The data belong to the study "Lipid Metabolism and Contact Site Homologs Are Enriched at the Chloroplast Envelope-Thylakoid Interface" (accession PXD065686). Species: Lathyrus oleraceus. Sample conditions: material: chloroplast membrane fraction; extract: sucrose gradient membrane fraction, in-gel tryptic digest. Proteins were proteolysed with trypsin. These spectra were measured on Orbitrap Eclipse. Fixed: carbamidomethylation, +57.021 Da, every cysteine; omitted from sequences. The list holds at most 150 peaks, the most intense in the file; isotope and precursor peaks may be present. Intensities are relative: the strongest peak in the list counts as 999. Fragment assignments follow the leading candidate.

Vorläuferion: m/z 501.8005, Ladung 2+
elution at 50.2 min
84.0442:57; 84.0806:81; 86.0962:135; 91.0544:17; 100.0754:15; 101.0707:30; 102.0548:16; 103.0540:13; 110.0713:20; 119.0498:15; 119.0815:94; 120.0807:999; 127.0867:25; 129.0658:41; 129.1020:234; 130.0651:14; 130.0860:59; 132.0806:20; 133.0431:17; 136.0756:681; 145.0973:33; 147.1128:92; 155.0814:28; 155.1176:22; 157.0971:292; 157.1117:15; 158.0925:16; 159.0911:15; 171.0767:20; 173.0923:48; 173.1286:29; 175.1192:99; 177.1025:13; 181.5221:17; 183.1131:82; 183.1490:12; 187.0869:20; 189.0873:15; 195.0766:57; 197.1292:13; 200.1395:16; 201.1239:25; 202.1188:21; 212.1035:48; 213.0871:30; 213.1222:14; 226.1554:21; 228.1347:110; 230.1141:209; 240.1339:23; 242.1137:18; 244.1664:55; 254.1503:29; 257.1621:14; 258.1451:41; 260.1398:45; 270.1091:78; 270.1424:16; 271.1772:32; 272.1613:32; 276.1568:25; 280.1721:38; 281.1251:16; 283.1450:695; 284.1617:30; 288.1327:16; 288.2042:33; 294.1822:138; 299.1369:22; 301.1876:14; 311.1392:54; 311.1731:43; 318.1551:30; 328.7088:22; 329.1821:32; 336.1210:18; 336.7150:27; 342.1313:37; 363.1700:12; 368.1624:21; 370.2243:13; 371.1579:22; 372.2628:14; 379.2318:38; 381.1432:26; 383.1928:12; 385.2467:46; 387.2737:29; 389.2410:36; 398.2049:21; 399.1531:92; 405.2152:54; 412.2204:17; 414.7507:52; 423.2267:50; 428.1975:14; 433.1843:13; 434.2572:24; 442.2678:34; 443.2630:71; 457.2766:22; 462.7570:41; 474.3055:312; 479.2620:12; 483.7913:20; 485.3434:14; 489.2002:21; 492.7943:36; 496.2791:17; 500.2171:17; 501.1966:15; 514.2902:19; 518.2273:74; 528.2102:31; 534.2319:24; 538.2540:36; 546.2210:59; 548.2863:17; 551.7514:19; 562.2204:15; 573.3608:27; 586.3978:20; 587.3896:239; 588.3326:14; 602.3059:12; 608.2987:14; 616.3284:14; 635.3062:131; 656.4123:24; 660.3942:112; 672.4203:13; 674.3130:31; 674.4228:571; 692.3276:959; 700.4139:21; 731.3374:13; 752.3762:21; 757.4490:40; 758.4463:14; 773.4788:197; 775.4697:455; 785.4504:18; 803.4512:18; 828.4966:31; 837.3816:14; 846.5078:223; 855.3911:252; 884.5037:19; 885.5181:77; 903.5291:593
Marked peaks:
175.1192: y1
288.2042: y2
387.2737: y3
474.3055: y4
587.3896: y5
674.4228: y6
775.4697: y7
846.5078: y8
903.5291: y9
157.0971: b2
228.1347: b3
329.1821: b4
616.3284: b7
158.0925: y1-NH3
271.1772: y2-NH3
457.2766: y4-NH3
656.4123: y6-H2O
328.7088: y6-H2O^2
379.2318: y7-H2O^2
414.7507: y8-H2O^2
885.5181: y9-H2O
443.2630: y9-H2O^2
311.1731: b4-H2O
398.2049: b5-H2O
129.1020: a2
200.1395: a3
301.1876: a4
492.7943: prec-H2O^2
212.1035: internal-GAT-H2O
230.1141: internal-GAT
86.0962: imm. L/I
Best hit: VGATSLSVLR, probability 99%
PTMs: none | Chemical formula: C43H79N13O14 | Monoisotopic mass: 1001.5869 Da | Mass error: -0.5 ppm | Bond coverage: 9 of 9 | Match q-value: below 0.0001 | From protein: Protein root UVB sensitive 5 (KIW84_034206, A0A9D4Y0P6) | Position in protein: 445-454
Further peaks fit a co-eluting peptide: FYGPDEFK [z=2] - y1 147.1128, y2 294.1822, b2 311.1392, b3 368.1624, y3 423.2267, y4 538.2540, y5 635.3062, y6 692.3276, y7 855.3911